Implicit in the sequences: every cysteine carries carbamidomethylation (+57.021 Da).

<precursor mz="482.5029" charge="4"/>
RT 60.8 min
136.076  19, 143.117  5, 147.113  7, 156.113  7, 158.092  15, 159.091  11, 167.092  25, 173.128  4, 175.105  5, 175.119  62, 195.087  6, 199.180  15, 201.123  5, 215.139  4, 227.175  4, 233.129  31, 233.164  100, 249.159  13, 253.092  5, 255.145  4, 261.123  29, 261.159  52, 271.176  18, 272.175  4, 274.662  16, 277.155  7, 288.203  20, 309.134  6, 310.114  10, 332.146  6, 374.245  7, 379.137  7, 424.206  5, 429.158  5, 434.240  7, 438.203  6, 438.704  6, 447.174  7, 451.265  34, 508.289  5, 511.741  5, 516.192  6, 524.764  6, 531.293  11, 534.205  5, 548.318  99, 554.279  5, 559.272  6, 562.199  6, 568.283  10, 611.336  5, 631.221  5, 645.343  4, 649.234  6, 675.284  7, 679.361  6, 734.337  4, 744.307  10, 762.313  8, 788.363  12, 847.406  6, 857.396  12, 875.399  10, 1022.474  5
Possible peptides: unassigned

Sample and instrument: Proteolysis was carried out with trypsin. The data were collected using HCD fragmentation.